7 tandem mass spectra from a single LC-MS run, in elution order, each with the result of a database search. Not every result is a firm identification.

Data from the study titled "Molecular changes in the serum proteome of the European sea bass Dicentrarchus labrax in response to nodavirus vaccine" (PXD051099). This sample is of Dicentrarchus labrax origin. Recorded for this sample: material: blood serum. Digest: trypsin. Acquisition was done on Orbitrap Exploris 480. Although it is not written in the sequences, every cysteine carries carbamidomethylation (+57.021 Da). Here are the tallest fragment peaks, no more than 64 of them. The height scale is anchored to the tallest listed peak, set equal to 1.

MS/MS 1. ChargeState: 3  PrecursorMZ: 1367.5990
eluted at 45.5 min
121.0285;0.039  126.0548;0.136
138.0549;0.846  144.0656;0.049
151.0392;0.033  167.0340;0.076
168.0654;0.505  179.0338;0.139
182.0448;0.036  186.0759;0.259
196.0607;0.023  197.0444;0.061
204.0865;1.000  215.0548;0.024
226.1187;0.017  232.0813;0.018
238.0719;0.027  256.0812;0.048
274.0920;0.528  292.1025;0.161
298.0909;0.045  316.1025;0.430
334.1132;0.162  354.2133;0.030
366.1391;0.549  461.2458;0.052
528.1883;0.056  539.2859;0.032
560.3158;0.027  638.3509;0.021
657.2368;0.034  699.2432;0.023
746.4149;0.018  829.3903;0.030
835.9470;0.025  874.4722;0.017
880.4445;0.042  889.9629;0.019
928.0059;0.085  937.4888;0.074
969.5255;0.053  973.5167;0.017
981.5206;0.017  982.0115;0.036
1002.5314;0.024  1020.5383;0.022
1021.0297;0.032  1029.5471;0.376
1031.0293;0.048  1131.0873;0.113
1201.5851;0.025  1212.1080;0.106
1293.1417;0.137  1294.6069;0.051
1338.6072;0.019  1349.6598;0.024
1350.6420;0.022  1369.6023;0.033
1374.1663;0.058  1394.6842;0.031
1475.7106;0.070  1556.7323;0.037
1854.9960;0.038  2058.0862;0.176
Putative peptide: LAPQKTDLN(+2245.80)QSVVGQTR
Estimated confidence: 90%
Alternative assignments: none
Modifications: an N-glycan of composition HexNAc5Hex4NeuAc2 on N9; Calculated monoisotopic mass: 4099.7949 Da
Fragment annotation: y4+ = 461.2458, y5+ +V = 560.3158, y7+ +SV = 746.4149, y8+ +Q = 874.4722, y15++ = 835.9470, HexNAc fragment oxonium = 138.0549, HexNAc fragment oxonium = 144.0656, HexNAc-2H2O oxonium = 168.0654, HexNAc-H2O oxonium = 186.0759, HexNAc oxonium = 204.0865, NeuAc-H2O oxonium = 274.0920, NeuAc oxonium = 292.1025, HexHexNAc oxonium = 366.1391, Hex2HexNAc oxonium = 528.1883, HexHexNAcNeuAc oxonium = 657.2368, Y0++ = 928.0059, Y1++ = 1029.5471, Y2++ = 1131.0873, Y3++ = 1212.1080, Y4++ = 1293.1417, Y5++ = 1374.1663, Y0+ = 1854.9960, Y1+ = 2058.0862, internal-PQ = 226.1187, internal-PQK = 354.2133

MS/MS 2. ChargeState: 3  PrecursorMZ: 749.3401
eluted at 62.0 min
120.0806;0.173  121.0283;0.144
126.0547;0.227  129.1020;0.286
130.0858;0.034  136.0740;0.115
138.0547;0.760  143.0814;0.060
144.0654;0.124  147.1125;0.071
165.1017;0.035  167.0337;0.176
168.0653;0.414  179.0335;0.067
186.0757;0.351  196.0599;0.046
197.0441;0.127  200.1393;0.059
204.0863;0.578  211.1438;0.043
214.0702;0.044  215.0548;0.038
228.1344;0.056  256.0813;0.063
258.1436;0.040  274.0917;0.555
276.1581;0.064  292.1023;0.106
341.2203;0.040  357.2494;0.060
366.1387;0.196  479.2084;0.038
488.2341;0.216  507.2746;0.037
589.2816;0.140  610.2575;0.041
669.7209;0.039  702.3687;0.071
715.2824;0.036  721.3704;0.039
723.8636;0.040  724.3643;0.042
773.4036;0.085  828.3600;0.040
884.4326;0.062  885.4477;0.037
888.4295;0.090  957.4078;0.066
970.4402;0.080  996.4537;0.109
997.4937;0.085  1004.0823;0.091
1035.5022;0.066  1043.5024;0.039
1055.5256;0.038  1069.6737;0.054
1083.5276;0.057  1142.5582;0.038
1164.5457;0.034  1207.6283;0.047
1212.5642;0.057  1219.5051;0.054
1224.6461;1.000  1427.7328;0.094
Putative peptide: NLLYDVASTTK + O-linked sugar of composition HexNAc2Hex2NeuAc1 (+1021.360 Da) (site open)
Estimated confidence: 90%
Alternative assignments: none
Fragment annotation: y1+ +K = 147.1125, y5+ = 507.2746, y7+ +DV = 721.3704, y8+ +Y = 884.4326, b2+ +NL = 228.1344, b3+ +L = 341.2203, y1-H2O+ = 129.1020, y1-NH3+ = 130.0858, a2+ = 200.1393, HexNAc fragment oxonium = 138.0547, HexNAc fragment oxonium = 144.0654, HexNAc-2H2O oxonium = 168.0653, HexNAc-H2O oxonium = 186.0757, HexNAc oxonium = 204.0863, NeuAc-H2O oxonium = 274.0917, NeuAc oxonium = 292.1023, HexHexNAc oxonium = 366.1387, Y0+ = 1224.6461, Y1+ = 1427.7328, internal-VAS = 258.1436, imm. Y = 136.0740

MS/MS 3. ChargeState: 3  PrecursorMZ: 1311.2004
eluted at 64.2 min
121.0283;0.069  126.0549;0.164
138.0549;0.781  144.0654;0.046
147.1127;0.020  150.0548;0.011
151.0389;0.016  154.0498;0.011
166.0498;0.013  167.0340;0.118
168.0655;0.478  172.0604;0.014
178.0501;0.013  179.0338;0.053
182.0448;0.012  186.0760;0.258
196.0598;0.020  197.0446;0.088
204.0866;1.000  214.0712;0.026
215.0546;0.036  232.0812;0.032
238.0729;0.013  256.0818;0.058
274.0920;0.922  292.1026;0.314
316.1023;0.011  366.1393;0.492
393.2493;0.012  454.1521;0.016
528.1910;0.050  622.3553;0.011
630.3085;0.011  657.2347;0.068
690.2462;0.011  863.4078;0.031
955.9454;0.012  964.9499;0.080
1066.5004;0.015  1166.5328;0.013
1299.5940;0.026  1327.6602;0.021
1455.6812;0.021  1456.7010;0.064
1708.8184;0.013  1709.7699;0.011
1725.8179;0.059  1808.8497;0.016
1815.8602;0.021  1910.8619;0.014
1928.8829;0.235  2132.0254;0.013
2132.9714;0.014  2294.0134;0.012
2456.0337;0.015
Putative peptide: LSGTDGVCAN(+2204.77)ETQFVK isolated at M+1
Estimated confidence: 90%
Alternative assignments: none
Modifications: an N-glycan of composition HexNAc4Hex5NeuAc2 on N10; Calculated monoisotopic mass: 3929.5764 Da
Fragment annotation: y1+ +K = 147.1127, y3+ +FV = 393.2493, y5+ +TQ = 622.3553, b7+ = 630.3085, HexNAc fragment oxonium = 138.0549, HexNAc fragment oxonium = 144.0654, HexNAc-2H2O oxonium = 168.0655, HexNAc-H2O oxonium = 186.0760, HexNAc oxonium = 204.0866, NeuAc-H2O oxonium = 274.0920, NeuAc oxonium = 292.1026, HexHexNAc oxonium = 366.1393, Hex2HexNAc oxonium = 528.1910, HexHexNAcNeuAc oxonium = 657.2347, Y0++ = 863.4078, Y1++ = 964.9499, Y2++ = 1066.5004, Y0+ = 1725.8179, Y1+ = 1928.8829, Y3+ = 2294.0134, Y4+ = 2456.0337

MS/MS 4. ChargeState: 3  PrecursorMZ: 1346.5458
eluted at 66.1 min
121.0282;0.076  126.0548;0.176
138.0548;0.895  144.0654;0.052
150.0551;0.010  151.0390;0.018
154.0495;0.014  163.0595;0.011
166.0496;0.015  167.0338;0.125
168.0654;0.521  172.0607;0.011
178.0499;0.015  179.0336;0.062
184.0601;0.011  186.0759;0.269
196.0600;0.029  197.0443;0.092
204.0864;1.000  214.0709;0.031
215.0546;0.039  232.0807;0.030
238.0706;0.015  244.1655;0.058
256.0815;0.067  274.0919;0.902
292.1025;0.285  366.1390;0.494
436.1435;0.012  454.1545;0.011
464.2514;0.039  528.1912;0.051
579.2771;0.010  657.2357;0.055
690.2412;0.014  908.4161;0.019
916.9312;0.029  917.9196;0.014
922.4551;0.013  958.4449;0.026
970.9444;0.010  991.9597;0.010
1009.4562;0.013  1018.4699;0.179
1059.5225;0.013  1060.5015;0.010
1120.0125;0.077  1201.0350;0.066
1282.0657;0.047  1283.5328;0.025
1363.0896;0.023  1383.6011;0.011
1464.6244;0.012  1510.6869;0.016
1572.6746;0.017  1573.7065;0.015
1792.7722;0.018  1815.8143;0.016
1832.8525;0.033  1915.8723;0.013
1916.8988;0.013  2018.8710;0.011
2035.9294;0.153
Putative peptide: VFSYYN(+2204.77)HTLEDGYPK
Estimated confidence: 90%
Alternative assignments: none
Modifications: an N-glycan of composition HexNAc4Hex5NeuAc2 on N6; Calculated monoisotopic mass: 4036.6142 Da
Fragment annotation: y2+ +PK = 244.1655, y4+ +GY = 464.2514, y5+ +D = 579.2771, y8+ +TLE = 922.4551, y9+ +H = 1059.5225, b13-NH3+ = 1572.6746, HexNAc fragment oxonium = 138.0548, HexNAc fragment oxonium = 144.0654, HexNAc-2H2O oxonium = 168.0654, HexNAc-H2O oxonium = 186.0759, HexNAc oxonium = 204.0864, NeuAc-H2O oxonium = 274.0919, NeuAc oxonium = 292.1025, HexHexNAc oxonium = 366.1390, Hex2HexNAc oxonium = 528.1912, HexHexNAcNeuAc oxonium = 657.2357, Y0++ = 916.9312, Y1++ = 1018.4699, Y2++ = 1120.0125, Y3++ = 1201.0350, Y4++ = 1282.0657, Y5++ = 1363.0896, Y0+ = 1832.8525, Y1+ = 2035.9294

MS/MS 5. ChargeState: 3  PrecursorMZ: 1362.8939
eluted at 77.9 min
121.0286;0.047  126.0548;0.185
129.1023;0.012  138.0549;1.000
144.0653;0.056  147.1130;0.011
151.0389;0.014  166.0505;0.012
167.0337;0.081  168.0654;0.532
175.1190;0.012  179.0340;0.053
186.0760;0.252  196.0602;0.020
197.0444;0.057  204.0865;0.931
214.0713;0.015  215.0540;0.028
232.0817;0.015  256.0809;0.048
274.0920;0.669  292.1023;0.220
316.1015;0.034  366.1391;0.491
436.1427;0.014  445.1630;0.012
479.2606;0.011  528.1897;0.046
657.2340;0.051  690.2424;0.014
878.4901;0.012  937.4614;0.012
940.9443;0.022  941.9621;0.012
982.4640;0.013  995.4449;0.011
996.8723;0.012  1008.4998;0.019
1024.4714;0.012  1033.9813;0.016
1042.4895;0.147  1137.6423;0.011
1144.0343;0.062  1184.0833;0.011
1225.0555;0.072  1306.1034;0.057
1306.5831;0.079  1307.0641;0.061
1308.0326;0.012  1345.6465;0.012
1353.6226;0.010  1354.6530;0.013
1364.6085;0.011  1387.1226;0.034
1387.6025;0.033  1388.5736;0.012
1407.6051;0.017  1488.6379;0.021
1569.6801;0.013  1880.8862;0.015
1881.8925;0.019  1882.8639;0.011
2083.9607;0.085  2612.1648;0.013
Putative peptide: DEGN(+2204.77)DTLKADTIENAFK isolated at M+1
Estimated confidence: 90%
Alternative assignments: none
Modifications: an N-glycan of composition HexNAc4Hex5NeuAc2 on N4; Calculated monoisotopic mass: 4084.6524 Da
Fragment annotation: y1+ +K = 147.1130, y4+ +NAF = 479.2606, y8+ = 937.4614, y9+ +A = 1008.4998, y1-H2O+ = 129.1023, b15-H2O+ = 1569.6801, HexNAc fragment oxonium = 138.0549, HexNAc fragment oxonium = 144.0653, HexNAc-2H2O oxonium = 168.0654, HexNAc-H2O oxonium = 186.0760, HexNAc oxonium = 204.0865, NeuAc-H2O oxonium = 274.0920, NeuAc oxonium = 292.1023, HexHexNAc oxonium = 366.1391, Hex2HexNAc oxonium = 528.1897, HexHexNAcNeuAc oxonium = 657.2340, Y0++ = 940.9443, Y1++ = 1042.4895, Y2++ = 1144.0343, Y3++ = 1225.0555, Y4++ = 1306.1034, Y5++ = 1387.1226, Y0+ = 1880.8862, Y1+ = 2083.9607, Y0+ iso1 = 1881.8925

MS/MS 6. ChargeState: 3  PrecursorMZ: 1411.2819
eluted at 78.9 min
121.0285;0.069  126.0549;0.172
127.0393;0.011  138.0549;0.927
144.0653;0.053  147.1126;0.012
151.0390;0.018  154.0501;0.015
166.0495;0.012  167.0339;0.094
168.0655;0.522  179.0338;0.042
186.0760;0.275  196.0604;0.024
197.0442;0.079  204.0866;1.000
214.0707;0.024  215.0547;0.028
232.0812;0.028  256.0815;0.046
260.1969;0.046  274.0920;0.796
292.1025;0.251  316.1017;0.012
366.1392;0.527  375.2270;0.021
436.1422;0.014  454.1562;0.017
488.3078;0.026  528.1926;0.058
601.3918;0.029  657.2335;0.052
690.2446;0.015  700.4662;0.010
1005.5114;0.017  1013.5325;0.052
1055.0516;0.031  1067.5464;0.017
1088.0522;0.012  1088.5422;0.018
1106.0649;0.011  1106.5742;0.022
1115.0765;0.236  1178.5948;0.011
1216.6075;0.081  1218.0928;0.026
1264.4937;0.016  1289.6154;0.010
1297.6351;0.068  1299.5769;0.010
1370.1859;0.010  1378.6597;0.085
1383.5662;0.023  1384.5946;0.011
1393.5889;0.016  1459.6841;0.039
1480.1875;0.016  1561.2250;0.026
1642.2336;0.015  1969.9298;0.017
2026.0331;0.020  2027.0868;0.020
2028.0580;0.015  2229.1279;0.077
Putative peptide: SLYSGKEN(+2204.77)TTNMVILDIK isolated at M+1
Estimated confidence: 90%
Alternative assignments: none
Modifications: an N-glycan of composition HexNAc4Hex5NeuAc2 on N8; Calculated monoisotopic mass: 4229.8177 Da; Protein's organism: Dicentrarchus labrax
Fragment annotation: y1+ +K = 147.1126, y2+ +I = 260.1969, y3+ +D = 375.2270, y4+ +L = 488.3078, y5+ +I = 601.3918, y6+ +V = 700.4662, HexNAc fragment oxonium = 138.0549, HexNAc fragment oxonium = 144.0653, HexNAc-2H2O oxonium = 168.0655, HexNAc-H2O oxonium = 186.0760, HexNAc oxonium = 204.0866, NeuAc-H2O oxonium = 274.0920, NeuAc oxonium = 292.1025, HexHexNAc oxonium = 366.1392, Hex2HexNAc oxonium = 528.1926, HexHexNAcNeuAc oxonium = 657.2335, Y0++ = 1013.5325, Y1++ = 1115.0765, Y2++ = 1216.6075, Y3++ = 1297.6351, Y4++ = 1378.6597, Y5++ = 1459.6841, Y1+ = 2229.1279

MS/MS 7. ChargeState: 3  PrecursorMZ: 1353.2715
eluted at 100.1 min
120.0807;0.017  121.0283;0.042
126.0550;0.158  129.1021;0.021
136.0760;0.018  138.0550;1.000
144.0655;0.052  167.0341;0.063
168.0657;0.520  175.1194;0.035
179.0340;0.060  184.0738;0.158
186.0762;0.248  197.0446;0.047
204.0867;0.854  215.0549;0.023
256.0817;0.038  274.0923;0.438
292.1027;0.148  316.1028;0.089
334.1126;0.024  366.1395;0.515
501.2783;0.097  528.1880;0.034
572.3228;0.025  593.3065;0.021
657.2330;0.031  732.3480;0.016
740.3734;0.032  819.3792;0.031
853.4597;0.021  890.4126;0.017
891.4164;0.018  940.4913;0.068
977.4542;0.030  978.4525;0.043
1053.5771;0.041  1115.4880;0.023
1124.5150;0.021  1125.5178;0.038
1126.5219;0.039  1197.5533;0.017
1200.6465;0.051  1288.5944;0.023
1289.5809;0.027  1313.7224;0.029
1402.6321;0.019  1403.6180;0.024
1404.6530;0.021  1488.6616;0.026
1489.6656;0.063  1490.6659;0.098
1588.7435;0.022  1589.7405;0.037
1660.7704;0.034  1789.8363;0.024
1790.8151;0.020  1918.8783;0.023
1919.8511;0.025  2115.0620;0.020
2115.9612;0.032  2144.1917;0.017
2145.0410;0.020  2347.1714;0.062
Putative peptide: no confident match